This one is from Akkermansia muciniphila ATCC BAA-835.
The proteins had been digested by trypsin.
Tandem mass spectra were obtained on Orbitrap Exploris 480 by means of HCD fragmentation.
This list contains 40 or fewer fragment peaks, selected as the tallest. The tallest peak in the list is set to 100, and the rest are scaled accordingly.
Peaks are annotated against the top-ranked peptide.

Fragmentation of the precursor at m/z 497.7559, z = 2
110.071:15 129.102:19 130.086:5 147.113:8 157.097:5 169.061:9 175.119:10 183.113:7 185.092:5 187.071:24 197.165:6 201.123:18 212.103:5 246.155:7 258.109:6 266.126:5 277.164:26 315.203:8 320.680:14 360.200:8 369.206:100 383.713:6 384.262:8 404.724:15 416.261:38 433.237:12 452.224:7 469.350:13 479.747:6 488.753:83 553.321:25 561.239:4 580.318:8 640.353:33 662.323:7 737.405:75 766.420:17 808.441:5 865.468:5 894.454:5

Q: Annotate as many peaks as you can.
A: [(110.07, "Imm-H"), (157.10, "internal PS-CO"), (169.06, "b2-H2O"), (175.12, "y1"), (185.09, "internal PS"), (187.07, "b2"), (246.16, "y2"), (258.11, "b3"), (277.16, "y5++"), (320.68, "y6++"), (360.20, "y7-H2O++"), (369.21, "y7++"), (404.72, "y8++"), (416.26, "y4"), (433.24, "y9++"), (488.75, "precursor-H2O++"), (553.32, "y5"), (561.24, "b6-H2O"), (640.35, "y6"), (737.41, "y7"), (808.44, "y8"), (865.47, "y9")]

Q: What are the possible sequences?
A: EGAPSHGIAR 99%

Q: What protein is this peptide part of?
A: Putative glucose-6-phosphate 1-epimerase (Amuc_1261, B2URK1), residues 73 to 82.

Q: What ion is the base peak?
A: m/z: 369.206 | Ion: y7++ | Description: the last 7 residues (PSHGIAR), charge 2+